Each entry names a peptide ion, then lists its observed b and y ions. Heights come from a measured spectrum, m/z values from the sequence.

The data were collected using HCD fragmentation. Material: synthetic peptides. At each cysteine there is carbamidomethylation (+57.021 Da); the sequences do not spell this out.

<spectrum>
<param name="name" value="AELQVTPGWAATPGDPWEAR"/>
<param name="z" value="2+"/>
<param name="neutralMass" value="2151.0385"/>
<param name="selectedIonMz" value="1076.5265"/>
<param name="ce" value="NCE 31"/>
<m_z>175.1190 201.0870 246.1561 314.1711 375.1987 442.2296 541.2980 642.3457 658.3307 755.8573 806.3812 830.3792 927.4319 982.4993 1028.4796 1053.5364 1099.5167 1170.5538 1225.6212 1356.6332 1413.6545 1510.7074 1611.7550 1710.8235</m_z>
<RelativeIntensity>5 16 7 13 1 12 10 11 100 6 3 3 39 3 11 2 11 16 1 3 3 34 8 1</RelativeIntensity>
<assignment>"y1" "b2" "y2" "b3" "y3" "b4" "b5" "b6" "y5" "y14²⁺" "y15²⁺" "y7" "y8" "b9" "y9" "b10" "y10" "y11" "b12" "y12" "y13" "y14" "y15" "y16"</assignment>
</spectrum>

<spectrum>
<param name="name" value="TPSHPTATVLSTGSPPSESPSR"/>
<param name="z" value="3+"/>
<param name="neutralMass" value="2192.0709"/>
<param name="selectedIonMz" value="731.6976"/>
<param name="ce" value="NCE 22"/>
<m_z>175.1190 359.2037 397.1956 423.1987 428.7116 446.2358 446.7298 472.2276 500.7383 503.2718 520.2514 546.7878 551.2622 575.2784 594.7782 597.3117 621.2991 625.8224 651.3203 662.3104 669.3384 692.3362 717.8648 759.3632 793.3839 856.4159 874.4285 892.4523 943.4479 1000.4694 1005.5364 1092.5684 1101.5171 1188.5491 1193.6161 1250.6376 1301.6332 1337.6696</m_z>
<RelativeIntensity>1 3 1 1 100 4 5 8 1 10 1 5 5 1 4 2 1 6 9 1 18 2 3 15 2 56 3 8 10 14 7 4 5 4 1 2 2 14</RelativeIntensity>
<assignment>"y1" "y3" "b8²⁺" "b4" "y8²⁺" "y4" "b9²⁺" "y9²⁺" "y10²⁺" "b10²⁺" "b5" "b11²⁺" "y11²⁺" "y5" "y12²⁺" "b12²⁺" "b6" "b13²⁺" "y13²⁺" "y6" "b14²⁺" "b7" "b15²⁺" "y7" "b8" "y8" "b18²⁺" "b9" "y9" "y10" "b10" "b11" "y11" "y12" "b12" "b13" "y13" "b14"</assignment>
</spectrum>

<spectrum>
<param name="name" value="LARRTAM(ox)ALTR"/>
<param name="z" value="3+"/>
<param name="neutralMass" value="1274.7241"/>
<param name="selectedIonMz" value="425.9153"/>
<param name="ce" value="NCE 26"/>
<m_z>175.1190 185.1284 195.1290 230.6475 249.1690 276.1666 299.6928 304.1653 335.2114 341.2296 389.2507 408.7291 444.2476 460.2878 468.2582 500.7897 551.3135 607.3232 678.3604</m_z>
<RelativeIntensity>100 18 4 4 36 28 26 13 9 5 51 20 29 95 24 53 86 16 13</RelativeIntensity>
<assignment>"y1" "b2" "y3²⁺" "y4²⁺" "b4²⁺" "y2" "b5²⁺" "y5²⁺" "b6²⁺" "b3" "y3" "b7²⁺" "b8²⁺" "y4" "y8²⁺" "b9²⁺" "b10²⁺" "y5" "y6"</assignment>
</spectrum>

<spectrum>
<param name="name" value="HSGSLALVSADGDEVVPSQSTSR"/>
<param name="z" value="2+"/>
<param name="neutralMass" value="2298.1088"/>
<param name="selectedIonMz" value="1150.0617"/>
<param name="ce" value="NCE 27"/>
<m_z>175.1190 225.0982 282.1197 369.1517 450.2307 482.2358 553.2729 665.3213 666.3569 762.3741 765.4254 852.4574 861.4424 923.4945 960.5109 1038.5215 1089.5535 1204.5804 1210.5698 1261.6019 1376.6288 1438.6809 1447.6659 1534.6980 1537.7493 1633.7664 1746.8505 1817.8876</m_z>
<RelativeIntensity>6 20 2 5 7 11 21 3 34 100 46 11 22 7 8 22 14 3 9 29 15 12 10 41 34 17 8 5</RelativeIntensity>
<assignment>"y1" "b2" "b3" "b4" "y4" "b5" "b6" "y6" "b7" "y7" "b8" "b9" "y8" "b10" "y9" "b11" "y10" "y11" "b13" "y12" "y13" "b15" "y14" "y15" "b16" "y16" "y17" "y18"</assignment>
</spectrum>

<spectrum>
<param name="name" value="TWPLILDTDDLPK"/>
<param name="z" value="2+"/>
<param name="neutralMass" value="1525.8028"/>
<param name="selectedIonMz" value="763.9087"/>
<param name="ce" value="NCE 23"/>
<m_z>147.1128 244.1656 288.1343 357.2496 385.1870 472.2766 498.2711 515.2768 587.3035 611.3552 620.3452 688.3512 713.3848 724.4392 803.3781 839.4662 916.4622 1029.5463 1142.6304 1170.5677 1239.6831 1283.6519</m_z>
<RelativeIntensity>1 3 26 1 2 1 2 1 1 5 100 1 1 2 6 1 11 6 2 1 30 1</RelativeIntensity>
<assignment>"y1" "y2" "b2" "y3" "b3" "y4" "b4" "y9²⁺" "y5" "b5" "y11²⁺" "y6" "y12²⁺" "b6" "y7" "b7" "y8" "y9" "y10" "b10" "y11" "b11"</assignment>
</spectrum>

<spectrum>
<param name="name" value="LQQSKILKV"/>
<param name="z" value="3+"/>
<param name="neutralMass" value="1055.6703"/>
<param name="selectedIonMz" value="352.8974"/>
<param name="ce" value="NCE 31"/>
<m_z>118.0863 242.1499 246.1812 344.2418 359.2653 472.3493 585.3355 600.4443 687.4763 698.4196 815.5349</m_z>
<RelativeIntensity>50 28 100 5 41 16 6 10 28 14 5</RelativeIntensity>
<assignment>"y1" "b2" "y2" "y6²⁺" "y3" "y4" "b5" "y5" "y6" "b6" "y7"</assignment>
</spectrum>

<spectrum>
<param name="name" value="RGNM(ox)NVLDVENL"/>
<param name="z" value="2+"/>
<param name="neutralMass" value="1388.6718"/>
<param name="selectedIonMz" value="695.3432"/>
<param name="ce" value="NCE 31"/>
<m_z>132.1019 246.1448 344.6634 375.1874 401.2054 458.7189 475.2082 508.2531 572.7744 589.2511 688.3195 801.4036 916.4305 1015.4990 1144.5415 1258.5845</m_z>
<RelativeIntensity>7 30 23 6 9 21 1 6 3 11 40 39 100 32 39 4</RelativeIntensity>
<assignment>"y1" "y2" "b6²⁺" "y3" "b7²⁺" "b8²⁺" "b4" "b9²⁺" "b10²⁺" "b5" "b6" "b7" "b8" "b9" "b10" "b11"</assignment>
</spectrum>

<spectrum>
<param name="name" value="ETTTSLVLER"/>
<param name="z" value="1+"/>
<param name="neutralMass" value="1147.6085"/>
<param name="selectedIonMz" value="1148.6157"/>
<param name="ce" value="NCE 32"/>
<m_z>175.1190 304.1616 417.2456 516.3140 520.2249 629.3981 633.3090 716.4301 732.3774 817.4778 918.5255 1019.5732</m_z>
<RelativeIntensity>100 9 15 9 11 8 19 10 12 7 7 39</RelativeIntensity>
<assignment>"y1" "y2" "y3" "y4" "b5" "y5" "b6" "y6" "b7" "y7" "y8" "y9"</assignment>
</spectrum>